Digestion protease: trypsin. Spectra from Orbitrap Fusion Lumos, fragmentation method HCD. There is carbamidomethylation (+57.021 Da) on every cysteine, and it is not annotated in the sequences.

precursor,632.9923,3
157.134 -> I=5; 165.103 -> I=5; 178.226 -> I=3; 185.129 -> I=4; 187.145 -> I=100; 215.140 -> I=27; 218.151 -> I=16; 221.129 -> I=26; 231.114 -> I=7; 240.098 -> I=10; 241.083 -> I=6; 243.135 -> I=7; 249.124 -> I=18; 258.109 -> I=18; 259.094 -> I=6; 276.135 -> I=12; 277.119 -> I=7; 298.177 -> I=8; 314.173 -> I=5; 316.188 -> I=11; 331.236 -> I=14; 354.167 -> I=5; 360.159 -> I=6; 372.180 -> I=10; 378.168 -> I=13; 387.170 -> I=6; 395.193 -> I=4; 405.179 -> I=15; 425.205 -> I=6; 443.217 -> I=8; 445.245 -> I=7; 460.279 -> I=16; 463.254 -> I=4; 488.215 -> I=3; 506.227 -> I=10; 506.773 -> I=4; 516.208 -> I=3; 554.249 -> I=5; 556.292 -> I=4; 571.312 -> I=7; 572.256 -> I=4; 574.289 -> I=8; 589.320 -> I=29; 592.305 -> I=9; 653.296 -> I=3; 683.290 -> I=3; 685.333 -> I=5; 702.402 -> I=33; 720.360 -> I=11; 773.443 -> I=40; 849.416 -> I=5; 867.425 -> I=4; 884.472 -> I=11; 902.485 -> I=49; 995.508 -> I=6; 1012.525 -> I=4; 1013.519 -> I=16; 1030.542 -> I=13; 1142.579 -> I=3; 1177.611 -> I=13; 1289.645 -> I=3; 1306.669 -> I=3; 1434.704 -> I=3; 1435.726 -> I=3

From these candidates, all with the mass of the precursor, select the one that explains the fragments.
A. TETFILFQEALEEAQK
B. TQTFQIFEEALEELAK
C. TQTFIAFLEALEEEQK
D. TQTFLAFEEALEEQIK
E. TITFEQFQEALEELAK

Option E.

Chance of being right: 0.99
Identified fragments: 218.151: y2; 331.236: y3; 460.279: y4; 589.320: y5; 702.402: y6; 773.443: y7; 902.485: y8; 1030.542: y9; 1177.611: y10; 1434.704: y12; 215.140: b2; 316.188: b3; 463.254: b4; 592.305: b5; 720.360: b6; 867.425: b7; 571.312: y5-H2O; 884.472: y8-H2O; 1012.525: y9-H2O; 1013.519: y9-NH3; 506.773: y9-H2O²⁺; 298.177: b3-H2O; 445.245: b4-H2O; 574.289: b5-H2O; 849.416: b7-H2O; 187.145: a2; 157.134: int(AL-CO); 185.129: int(AL); 221.129: int(TF-CO); 231.114: int(TF-H2O); 240.098: int(EQ-H2O); 241.083: int(EE-H2O); 243.135: int(LE); 249.124: int(TF); 258.109: int(EQ); 259.094: int(EE); 276.135: int(QF); 277.119: int(FE); 314.173: int(EAL); 354.167: int(LEE-H2O); 360.159: int(TFE-H2O); 372.180: int(LEE); 378.168: int(TFE); 387.170: int(FEQ-H2O); 405.179: int(FEQ); 443.217: int(EALE); 506.227: int(TFEQ)